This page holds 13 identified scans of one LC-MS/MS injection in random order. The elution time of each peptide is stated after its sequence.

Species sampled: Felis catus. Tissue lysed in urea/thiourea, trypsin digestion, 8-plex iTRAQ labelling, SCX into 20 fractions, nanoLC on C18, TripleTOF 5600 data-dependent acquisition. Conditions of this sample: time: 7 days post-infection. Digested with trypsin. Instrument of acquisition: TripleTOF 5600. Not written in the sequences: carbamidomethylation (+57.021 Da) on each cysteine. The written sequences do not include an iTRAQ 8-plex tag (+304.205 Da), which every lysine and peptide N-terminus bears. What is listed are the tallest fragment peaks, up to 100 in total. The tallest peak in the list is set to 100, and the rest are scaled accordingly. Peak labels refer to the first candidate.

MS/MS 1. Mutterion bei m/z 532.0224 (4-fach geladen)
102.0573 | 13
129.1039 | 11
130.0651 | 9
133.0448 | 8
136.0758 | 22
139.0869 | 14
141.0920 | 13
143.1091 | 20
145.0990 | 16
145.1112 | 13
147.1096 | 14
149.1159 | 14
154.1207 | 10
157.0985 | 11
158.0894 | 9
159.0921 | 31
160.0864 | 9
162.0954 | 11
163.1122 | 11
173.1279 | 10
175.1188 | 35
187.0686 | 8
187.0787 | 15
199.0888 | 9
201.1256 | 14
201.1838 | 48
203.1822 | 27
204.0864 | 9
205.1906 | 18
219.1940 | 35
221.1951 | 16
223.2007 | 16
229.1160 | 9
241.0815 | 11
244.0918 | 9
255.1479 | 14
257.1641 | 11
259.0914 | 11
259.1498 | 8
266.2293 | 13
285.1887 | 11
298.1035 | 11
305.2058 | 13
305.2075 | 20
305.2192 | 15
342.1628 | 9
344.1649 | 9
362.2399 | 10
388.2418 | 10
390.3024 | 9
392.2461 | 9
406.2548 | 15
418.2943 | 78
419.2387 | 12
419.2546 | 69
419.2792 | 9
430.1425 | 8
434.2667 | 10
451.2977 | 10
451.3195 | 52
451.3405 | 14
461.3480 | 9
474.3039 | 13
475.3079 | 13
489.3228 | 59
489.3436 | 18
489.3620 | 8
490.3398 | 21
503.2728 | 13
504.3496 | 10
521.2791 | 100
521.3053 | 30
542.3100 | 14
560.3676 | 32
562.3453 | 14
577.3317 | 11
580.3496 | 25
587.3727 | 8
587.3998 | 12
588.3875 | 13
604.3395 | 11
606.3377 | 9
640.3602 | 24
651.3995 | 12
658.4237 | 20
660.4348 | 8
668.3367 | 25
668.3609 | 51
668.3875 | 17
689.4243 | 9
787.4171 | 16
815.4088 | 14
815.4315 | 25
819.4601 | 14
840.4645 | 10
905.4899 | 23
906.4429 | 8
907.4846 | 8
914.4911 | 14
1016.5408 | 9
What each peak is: y1 +K at 451.32, y2 +E at 580.35, y3 +A at 651.40, b1 +T at 406.25, b2 +D at 521.28, b3 +F at 668.36, b4 +F at 815.43, b5 +V at 914.49, y2-H2O at 562.35, b2-H2O at 503.27, a3 at 640.36
Best candidate: TDFFVGGEEGMAEK (0.99)
Recorded at 35.1 min

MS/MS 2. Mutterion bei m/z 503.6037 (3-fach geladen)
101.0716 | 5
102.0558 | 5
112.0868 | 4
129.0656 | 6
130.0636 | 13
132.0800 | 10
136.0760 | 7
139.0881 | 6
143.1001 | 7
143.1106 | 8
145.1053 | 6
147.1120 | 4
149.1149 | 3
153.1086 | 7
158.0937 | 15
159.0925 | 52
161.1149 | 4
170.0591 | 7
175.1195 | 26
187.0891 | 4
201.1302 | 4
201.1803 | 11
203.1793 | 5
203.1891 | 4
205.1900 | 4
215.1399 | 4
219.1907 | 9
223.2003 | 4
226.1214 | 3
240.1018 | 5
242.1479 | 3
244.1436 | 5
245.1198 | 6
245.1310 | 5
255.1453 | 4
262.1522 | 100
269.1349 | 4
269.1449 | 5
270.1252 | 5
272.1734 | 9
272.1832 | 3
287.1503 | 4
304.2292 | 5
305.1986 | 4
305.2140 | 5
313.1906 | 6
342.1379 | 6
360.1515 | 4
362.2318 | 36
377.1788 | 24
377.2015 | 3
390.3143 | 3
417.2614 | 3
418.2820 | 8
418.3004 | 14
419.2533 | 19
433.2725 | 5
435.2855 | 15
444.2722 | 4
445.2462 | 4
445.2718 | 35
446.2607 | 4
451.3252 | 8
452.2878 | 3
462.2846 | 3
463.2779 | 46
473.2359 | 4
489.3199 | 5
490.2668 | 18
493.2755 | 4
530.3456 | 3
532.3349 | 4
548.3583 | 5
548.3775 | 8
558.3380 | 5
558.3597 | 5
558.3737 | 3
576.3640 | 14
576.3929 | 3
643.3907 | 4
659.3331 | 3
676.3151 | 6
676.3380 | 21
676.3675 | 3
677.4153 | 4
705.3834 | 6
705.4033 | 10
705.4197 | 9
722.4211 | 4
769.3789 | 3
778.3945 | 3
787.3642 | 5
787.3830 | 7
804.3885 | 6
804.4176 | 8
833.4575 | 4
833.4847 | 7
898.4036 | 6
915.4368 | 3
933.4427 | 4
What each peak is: y1 +R at 175.12, y2 +S at 262.15, y3 +D at 377.18, y4 +I at 490.27, y5 +W at 676.34, y6 +Q at 804.39, y7 +E at 933.44, b1 +G at 362.23, b2 +T at 463.28, b3 +L at 576.36, b4 +E at 705.40, b5 +Q at 833.46, y1-NH3 at 158.09, y2-H2O at 244.14, y2-NH3 at 245.12, y3-NH3 at 360.15, y4-NH3 at 473.24, y6-NH3 at 787.36, y7-H2O at 915.44, b2-H2O at 445.27, b3-H2O at 558.36, a2 at 435.29, a3 at 548.38, a4 at 677.42, internal-TL at 215.14, immonium Q at 101.07, immonium E at 102.06, immonium R-NH3 at 112.09, immonium W at 159.09, tag ion at 305.21
Best candidate: GTLEQWIDSR (0.99)
Recorded at 39.0 min

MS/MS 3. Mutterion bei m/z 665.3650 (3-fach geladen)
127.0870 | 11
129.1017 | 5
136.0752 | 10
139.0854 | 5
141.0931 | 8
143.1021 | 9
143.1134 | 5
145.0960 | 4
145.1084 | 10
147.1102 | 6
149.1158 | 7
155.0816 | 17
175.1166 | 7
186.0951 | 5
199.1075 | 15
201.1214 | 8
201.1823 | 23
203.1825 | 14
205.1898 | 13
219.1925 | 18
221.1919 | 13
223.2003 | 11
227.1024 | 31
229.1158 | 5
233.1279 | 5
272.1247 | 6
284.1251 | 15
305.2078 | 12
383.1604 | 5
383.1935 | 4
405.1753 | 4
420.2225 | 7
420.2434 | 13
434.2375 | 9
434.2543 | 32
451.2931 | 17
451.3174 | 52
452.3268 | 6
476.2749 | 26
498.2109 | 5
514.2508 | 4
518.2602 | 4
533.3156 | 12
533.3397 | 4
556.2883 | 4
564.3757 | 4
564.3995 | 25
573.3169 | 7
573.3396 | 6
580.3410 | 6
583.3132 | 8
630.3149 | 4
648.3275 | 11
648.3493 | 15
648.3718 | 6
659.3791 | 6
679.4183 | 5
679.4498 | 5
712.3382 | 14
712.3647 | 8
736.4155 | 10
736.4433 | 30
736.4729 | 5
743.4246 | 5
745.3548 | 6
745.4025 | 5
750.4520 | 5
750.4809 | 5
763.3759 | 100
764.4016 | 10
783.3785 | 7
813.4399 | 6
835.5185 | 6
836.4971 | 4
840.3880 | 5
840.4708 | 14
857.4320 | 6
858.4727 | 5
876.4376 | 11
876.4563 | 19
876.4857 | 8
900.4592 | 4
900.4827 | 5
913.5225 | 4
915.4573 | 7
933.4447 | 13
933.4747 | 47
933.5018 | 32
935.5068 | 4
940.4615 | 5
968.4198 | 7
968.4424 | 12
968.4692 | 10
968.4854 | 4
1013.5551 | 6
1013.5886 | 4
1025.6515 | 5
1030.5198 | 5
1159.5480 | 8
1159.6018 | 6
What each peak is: y1 +K at 451.32, y2 +I at 564.40, y3 +D at 679.42, y4 +G at 736.44, y5 +V at 835.52, b1 +E at 434.25, b2 +V at 533.32, b3 +D at 648.35, b4 +D at 763.38, b5 +L at 876.46, b6 +G at 933.47, b7 +P at 1030.52, b4-H2O at 745.35, b6-H2O at 915.46, internal-VGD at 272.12, internal-GPE at 284.13, internal-DLGP at 383.19
Best candidate: EVDDLGPEVGDIK (0.99)
Recorded at 32.1 min

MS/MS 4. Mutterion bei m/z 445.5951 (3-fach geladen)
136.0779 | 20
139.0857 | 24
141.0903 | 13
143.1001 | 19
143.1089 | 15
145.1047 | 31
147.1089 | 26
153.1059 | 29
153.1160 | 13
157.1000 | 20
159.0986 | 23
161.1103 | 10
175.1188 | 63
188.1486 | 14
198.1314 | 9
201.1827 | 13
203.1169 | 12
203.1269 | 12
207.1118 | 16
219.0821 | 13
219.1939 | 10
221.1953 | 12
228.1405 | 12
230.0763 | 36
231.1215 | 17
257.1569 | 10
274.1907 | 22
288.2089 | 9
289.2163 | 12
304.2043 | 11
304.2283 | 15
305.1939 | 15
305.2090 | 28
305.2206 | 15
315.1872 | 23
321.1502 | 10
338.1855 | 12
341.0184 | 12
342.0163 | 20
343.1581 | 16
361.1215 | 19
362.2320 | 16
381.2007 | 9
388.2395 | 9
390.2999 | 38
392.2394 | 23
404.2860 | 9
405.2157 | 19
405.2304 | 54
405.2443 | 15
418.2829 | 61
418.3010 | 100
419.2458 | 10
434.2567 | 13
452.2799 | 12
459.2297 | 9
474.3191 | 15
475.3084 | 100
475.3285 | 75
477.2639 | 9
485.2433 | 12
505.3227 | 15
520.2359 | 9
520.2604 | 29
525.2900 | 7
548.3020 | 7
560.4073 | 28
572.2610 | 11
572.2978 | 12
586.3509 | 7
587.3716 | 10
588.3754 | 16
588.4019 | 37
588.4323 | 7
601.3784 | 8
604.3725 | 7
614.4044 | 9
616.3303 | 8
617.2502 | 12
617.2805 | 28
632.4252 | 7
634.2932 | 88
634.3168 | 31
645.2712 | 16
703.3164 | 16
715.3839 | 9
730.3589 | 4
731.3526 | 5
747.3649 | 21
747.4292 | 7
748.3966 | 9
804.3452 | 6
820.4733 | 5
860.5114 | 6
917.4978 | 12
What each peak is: y1 +R at 175.12, y2 +V at 274.19, y3 +M at 405.23, y3(2+) at 203.12, y4 +D at 520.26, y5 +N at 634.29, y8 +GLI at 917.50, b1 +I at 418.30, b2 +G at 475.33, b3 +L at 588.40, y2-NH3 at 257.16, y5-NH3 at 617.28, y6-NH3 at 730.36, a1 at 390.30, a3 at 560.41, internal-NDM at 361.12
Best candidate: IGLINDMVR (0.99)
Recorded at 43.6 min

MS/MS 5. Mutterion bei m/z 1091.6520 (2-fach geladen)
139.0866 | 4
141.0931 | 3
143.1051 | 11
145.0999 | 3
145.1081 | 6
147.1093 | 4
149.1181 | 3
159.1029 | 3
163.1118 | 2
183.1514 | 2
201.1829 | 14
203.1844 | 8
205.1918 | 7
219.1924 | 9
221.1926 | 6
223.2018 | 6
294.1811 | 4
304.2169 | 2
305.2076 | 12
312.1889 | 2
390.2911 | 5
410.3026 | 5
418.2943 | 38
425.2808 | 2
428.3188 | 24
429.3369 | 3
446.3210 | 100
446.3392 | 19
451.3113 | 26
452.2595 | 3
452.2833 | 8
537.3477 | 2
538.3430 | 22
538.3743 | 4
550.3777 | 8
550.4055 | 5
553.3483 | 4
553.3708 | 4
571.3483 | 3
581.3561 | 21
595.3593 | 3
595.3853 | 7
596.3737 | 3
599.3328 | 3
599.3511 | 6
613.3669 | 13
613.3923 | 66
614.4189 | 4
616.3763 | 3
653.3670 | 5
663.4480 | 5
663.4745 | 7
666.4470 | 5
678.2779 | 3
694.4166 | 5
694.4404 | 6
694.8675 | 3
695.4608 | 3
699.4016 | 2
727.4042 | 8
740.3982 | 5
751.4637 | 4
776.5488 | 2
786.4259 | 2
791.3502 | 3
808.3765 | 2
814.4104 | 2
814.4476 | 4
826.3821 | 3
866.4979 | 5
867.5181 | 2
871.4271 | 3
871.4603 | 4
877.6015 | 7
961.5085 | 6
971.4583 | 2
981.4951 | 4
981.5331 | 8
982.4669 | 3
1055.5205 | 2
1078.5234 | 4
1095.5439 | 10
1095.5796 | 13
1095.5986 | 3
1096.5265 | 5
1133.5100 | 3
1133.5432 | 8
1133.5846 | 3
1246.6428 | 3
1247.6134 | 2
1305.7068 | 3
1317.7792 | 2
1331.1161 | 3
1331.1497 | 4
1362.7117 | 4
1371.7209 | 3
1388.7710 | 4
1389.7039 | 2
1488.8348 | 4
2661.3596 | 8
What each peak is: y1 +K at 451.31, y2 +V at 550.38, y3 +I at 663.47, y4 +L at 776.55, y5 +T at 877.60, y11 at 1488.83, b1 +I at 418.29, b2 +Y at 581.36, b3 +I at 694.44, b4 +G at 751.46, b5 +D at 866.50, b6 +D at 981.53, b7 +N at 1095.58, b9 +PL at 1305.71, b7-NH3 at 1078.52, b10-NH3 at 1389.70, a2 at 553.37, a3 at 666.45, internal-PLT-H2O at 294.18, internal-PLT at 312.19
Best candidate: IYIGDDNPLTLIVK (0.99)
Recorded at 48.8 min

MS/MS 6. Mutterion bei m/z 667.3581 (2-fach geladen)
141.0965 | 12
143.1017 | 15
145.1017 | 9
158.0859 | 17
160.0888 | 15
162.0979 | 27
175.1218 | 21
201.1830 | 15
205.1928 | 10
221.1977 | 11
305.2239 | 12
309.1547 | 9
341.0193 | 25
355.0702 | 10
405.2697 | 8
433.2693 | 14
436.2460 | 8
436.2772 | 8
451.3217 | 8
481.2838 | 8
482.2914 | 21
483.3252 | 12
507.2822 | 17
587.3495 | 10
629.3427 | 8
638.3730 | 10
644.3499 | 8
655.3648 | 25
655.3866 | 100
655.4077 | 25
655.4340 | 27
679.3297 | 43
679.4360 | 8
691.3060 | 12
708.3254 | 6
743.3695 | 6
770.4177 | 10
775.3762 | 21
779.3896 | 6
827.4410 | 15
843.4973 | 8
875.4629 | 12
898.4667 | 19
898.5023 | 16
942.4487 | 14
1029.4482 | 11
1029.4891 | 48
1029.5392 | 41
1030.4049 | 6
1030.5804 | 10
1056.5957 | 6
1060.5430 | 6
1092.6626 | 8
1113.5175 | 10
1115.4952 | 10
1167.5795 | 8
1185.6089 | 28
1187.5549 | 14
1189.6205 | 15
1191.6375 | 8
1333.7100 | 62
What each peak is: y1 +R at 175.12, y6 at 655.39, y7 +D at 770.42, y8 +G at 827.44, y9 +A at 898.47, b1 +M at 436.25, b2 +A at 507.28, b4 +GD at 679.33, b6 +PV at 875.46, b8 +AN at 1060.54, y6-NH3 at 638.37
Best candidate: MAGDPVANVR (0.99)
Recorded at 23.3 min

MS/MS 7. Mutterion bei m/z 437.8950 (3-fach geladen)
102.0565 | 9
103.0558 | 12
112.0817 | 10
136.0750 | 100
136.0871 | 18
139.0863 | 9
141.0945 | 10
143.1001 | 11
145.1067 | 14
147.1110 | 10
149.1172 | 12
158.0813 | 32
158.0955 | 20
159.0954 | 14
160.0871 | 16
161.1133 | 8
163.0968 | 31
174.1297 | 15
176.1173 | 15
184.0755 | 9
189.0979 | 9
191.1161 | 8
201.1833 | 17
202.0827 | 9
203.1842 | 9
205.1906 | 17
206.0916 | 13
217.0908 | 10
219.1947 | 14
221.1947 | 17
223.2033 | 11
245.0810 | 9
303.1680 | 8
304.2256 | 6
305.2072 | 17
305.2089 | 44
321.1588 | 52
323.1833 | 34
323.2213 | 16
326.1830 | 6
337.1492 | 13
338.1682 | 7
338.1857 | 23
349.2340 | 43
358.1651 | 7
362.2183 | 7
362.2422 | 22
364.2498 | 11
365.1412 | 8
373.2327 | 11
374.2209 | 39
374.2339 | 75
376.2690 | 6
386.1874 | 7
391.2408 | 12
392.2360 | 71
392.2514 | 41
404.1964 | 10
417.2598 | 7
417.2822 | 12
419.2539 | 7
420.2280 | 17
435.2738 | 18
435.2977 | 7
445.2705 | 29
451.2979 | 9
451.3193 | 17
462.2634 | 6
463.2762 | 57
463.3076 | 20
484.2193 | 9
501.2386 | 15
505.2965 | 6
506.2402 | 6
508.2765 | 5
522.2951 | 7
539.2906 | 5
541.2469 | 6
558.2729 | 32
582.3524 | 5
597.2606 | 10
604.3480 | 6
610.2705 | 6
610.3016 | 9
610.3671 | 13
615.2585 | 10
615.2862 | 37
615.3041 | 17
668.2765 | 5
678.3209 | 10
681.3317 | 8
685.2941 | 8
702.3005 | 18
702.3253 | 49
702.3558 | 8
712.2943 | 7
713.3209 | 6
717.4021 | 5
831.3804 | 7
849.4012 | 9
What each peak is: y2 +YR at 338.19, y3 +Y at 501.24, y4 +G at 558.27, y5 +G at 615.29, y6 +S at 702.33, y7 +F at 849.40, b1 +S at 392.25, b2 +A at 463.28, b3 +F at 610.37, y1-NH3 at 158.10, y2-NH3 at 321.16, y3-NH3 at 484.22, y4-NH3 at 541.25, y6-NH3 at 685.29, y7-H2O at 831.38, b2-H2O at 445.27, a1 at 364.25, a2 at 435.30, a3 at 582.35, internal-SGG at 202.08, immonium Y at 136.08
Best candidate: SAFSGGYYR (0.90)
Recorded at 24.7 min

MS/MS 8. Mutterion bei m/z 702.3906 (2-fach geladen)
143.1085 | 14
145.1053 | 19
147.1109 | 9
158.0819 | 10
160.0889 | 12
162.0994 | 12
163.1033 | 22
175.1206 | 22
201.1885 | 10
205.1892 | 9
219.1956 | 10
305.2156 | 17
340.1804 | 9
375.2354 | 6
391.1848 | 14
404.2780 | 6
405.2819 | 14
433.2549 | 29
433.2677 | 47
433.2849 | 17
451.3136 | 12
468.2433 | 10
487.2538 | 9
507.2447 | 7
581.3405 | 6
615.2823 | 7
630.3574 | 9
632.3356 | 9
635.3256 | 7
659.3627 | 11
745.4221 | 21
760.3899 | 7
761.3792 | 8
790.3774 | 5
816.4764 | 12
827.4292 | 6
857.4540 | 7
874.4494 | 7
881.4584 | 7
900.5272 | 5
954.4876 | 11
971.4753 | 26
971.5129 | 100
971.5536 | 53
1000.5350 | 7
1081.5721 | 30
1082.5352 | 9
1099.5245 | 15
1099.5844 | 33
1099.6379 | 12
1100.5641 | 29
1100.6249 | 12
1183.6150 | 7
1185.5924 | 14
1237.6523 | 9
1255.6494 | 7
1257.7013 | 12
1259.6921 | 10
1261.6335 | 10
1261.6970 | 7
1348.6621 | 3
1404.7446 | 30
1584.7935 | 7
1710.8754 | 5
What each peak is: y1 +R at 175.12, y5 at 632.34, y6 +L at 745.42, y7 +E at 874.45, y8 +P at 971.51, b1 +Q at 433.27, b3 +PE at 659.36, b5 +LQ at 900.53, b7 +IS at 1100.62, y4-NH3 at 487.25, y8-NH3 at 954.49, a1 at 405.28, internal-PELQ at 468.24
Best candidate: QPELQISER (0.99)
Recorded at 23.5 min

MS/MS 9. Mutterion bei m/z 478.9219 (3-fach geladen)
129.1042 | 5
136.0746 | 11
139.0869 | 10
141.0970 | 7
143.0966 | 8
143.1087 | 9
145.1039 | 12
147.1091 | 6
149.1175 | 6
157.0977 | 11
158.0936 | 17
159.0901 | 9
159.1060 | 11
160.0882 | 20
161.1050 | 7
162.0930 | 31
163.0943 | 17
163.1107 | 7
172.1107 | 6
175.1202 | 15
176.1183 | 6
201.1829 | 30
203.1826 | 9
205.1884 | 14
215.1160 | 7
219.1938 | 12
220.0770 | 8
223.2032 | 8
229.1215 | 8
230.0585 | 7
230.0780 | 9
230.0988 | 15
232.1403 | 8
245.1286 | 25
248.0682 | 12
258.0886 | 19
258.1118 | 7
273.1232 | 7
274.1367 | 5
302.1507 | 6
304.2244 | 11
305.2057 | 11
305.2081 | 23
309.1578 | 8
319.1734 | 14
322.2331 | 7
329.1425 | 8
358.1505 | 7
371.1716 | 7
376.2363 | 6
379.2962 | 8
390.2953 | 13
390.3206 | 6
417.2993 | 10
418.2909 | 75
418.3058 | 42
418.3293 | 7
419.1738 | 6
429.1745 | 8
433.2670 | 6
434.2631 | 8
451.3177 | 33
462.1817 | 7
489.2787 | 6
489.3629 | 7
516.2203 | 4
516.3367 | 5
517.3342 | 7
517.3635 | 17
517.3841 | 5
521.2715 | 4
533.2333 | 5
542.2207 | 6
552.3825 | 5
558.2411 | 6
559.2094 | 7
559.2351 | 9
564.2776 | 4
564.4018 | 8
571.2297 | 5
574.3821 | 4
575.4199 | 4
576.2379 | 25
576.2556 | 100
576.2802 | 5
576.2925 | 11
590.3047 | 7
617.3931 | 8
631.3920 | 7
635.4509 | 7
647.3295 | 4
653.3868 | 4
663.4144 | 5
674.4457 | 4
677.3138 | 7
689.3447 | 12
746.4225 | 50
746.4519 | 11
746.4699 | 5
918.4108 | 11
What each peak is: y1 +R at 175.12, y2 +G at 232.14, y3 +S at 319.17, y3(2+) at 160.09, y5 +PC at 576.26, y6 +I at 689.34, y9 +GGD at 918.41, b1 +L at 418.29, b2 +V at 517.36, b3 +G at 574.38, b5 +GD at 746.42, y1-NH3 at 158.09, y2-NH3 at 215.12, y3-NH3 at 302.15, y4-NH3 at 462.18, y5-H2O at 558.24, y5-NH3 at 559.24, a1 at 390.30, a2 at 489.36, internal-GGD at 230.08, internal-VGGD at 329.14, internal-IPC at 371.17
Best candidate: LVGGDIPCSGR (0.99)
Recorded at 26.1 min

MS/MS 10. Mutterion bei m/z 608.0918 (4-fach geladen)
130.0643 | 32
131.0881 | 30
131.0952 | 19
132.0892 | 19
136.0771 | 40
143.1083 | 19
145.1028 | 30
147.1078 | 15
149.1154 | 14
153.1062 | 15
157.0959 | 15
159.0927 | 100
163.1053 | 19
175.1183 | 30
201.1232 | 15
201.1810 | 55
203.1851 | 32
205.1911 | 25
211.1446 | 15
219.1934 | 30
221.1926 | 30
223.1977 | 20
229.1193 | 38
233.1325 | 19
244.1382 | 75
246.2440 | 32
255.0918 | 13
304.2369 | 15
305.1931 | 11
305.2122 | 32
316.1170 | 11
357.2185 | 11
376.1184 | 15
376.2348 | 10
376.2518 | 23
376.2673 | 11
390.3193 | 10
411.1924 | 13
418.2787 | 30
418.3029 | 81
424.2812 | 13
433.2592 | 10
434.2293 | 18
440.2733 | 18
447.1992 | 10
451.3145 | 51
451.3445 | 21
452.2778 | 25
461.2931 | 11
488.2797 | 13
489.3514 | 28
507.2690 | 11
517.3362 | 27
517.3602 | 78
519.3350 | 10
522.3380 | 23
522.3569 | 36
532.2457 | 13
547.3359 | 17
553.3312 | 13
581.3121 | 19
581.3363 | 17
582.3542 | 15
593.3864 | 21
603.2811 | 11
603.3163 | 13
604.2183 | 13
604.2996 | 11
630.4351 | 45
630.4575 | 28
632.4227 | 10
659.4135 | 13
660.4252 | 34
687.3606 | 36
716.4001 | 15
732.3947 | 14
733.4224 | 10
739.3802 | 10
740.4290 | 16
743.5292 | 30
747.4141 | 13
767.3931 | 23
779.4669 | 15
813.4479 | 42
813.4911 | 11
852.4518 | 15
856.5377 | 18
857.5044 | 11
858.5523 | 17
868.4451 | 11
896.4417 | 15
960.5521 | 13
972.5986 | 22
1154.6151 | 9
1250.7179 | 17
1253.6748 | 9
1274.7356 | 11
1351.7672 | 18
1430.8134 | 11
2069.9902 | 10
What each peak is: y1 +K at 451.31, y2 +A at 522.36, y3 +A at 593.39, y4 +W at 779.47, b1 +L at 418.30, b2 +V at 517.36, b3 +I at 630.46, b4 +L at 743.53, b5 +D at 858.55, b6 +N at 972.60, y8-H2O(2+) at 581.34, immonium Y at 136.08, immonium W at 159.09, tag ion at 305.21
Best candidate: LVILDNYDLASEWAAK (0.99)
Recorded at 50.6 min

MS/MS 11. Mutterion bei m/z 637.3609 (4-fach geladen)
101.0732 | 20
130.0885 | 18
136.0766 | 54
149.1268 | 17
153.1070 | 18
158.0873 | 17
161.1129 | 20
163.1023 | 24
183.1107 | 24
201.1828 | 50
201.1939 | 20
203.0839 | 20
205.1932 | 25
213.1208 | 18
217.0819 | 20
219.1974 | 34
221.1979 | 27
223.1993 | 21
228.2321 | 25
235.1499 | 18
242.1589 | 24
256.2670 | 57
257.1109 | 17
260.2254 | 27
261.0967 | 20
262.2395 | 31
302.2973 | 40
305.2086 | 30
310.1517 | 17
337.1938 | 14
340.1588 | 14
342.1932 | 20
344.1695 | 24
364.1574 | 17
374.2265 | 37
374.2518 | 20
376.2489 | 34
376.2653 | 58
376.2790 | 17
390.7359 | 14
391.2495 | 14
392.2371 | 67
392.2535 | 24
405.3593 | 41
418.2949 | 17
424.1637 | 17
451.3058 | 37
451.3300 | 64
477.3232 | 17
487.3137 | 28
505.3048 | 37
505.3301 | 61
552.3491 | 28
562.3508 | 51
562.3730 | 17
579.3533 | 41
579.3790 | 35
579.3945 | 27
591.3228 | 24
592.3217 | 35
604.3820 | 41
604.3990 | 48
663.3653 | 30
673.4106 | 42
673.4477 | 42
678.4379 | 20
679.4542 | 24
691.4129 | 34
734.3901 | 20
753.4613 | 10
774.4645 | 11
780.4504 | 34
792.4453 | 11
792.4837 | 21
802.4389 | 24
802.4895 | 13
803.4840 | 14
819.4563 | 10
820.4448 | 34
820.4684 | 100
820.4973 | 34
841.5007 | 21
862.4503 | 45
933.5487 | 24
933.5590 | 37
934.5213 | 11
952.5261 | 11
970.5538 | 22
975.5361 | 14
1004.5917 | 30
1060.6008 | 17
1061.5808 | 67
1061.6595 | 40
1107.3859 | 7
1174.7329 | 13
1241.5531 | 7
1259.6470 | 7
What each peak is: y2 +QK at 579.38, y3 +V at 678.44, y4 +Y at 841.50, y5 +E at 970.55, y8 +SAM at 1259.65, b1 +S at 392.24, b2 +I at 505.33, b3 +V at 604.40, b5 +SE at 820.47, b6 +L at 933.56, b7 +A at 1004.59, y2-NH3 at 562.35, y5-H2O at 952.53, b2-H2O at 487.31, b4-H2O at 673.41, immonium Y at 136.08
Best candidate: SIVSELAGLLSAMEYVQK (0.99)
Recorded at 54.1 min

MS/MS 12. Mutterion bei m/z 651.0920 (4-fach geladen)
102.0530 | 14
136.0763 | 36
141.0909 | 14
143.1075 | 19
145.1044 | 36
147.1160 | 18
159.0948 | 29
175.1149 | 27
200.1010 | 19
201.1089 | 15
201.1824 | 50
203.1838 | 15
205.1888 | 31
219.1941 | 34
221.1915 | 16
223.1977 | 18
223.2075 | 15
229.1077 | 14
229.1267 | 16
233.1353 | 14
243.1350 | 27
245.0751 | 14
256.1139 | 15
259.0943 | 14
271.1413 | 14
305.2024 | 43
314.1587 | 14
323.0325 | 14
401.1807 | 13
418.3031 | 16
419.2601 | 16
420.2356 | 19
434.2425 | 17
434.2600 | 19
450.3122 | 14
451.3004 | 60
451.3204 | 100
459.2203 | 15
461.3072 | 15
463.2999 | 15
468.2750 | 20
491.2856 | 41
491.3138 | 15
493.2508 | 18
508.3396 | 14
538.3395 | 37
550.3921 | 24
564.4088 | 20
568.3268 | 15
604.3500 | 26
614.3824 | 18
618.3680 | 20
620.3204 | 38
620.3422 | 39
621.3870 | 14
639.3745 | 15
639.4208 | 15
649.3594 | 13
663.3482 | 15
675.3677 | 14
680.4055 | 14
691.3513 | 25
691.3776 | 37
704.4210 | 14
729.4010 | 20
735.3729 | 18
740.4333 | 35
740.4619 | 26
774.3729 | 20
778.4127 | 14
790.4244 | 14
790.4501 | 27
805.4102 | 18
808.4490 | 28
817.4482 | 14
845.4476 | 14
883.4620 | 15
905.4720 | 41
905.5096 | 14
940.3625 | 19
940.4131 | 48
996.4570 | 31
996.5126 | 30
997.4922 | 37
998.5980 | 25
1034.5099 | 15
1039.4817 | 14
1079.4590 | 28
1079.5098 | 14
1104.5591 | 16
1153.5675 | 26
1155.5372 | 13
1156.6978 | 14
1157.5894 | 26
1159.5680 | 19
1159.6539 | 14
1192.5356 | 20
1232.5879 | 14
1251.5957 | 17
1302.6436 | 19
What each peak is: y1 +K at 451.32, y2 +S at 538.34, y4 +TT at 740.43, b1 +W at 491.29, b2 +E at 620.34, b3 +A at 691.38, b4 +V at 790.45, b5 +D at 905.47, b6 +E at 1034.51, y3-H2O at 621.39, b8-H2O at 1232.59, a1 at 463.30
Best candidate: WEAVDESELEAQAVTTSK (0.99)
Recorded at 41.0 min

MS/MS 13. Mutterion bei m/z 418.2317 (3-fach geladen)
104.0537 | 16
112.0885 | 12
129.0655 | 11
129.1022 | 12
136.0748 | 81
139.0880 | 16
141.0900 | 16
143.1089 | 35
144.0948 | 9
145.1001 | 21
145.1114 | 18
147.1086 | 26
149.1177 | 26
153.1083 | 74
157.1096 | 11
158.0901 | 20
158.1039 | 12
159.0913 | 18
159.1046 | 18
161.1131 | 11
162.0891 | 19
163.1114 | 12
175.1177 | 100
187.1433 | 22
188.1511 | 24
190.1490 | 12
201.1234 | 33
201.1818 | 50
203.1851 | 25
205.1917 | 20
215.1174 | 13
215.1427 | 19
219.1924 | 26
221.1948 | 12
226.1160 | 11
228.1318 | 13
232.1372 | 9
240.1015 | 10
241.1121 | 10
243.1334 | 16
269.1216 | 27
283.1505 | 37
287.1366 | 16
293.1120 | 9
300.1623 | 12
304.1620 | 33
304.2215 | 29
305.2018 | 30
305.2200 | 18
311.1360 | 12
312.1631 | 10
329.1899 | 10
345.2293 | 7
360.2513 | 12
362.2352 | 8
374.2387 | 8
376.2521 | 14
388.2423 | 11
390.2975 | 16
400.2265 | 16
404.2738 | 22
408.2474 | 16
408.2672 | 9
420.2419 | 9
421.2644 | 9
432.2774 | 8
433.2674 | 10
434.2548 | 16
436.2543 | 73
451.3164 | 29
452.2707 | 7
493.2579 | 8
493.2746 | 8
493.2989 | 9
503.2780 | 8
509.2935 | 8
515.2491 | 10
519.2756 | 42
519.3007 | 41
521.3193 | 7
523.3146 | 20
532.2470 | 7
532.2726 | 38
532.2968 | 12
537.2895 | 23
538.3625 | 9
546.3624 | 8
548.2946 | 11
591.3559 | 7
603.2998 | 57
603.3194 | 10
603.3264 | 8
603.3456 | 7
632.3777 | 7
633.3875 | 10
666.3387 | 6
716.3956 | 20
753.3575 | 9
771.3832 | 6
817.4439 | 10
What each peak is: y1 +R at 175.12, y2 +E at 304.16, y4 +DI at 532.27, y6 +LA at 716.40, y7 +T at 817.44, b1 +M at 436.25, y1-H2O at 157.11, y1-NH3 at 158.09, y2-NH3 at 287.14, y4-NH3 at 515.25, b3-H2O at 632.38, immonium M at 104.05, immonium R-NH3 at 112.09
Best candidate: MTLADIER (0.99)
Recorded at 31.1 min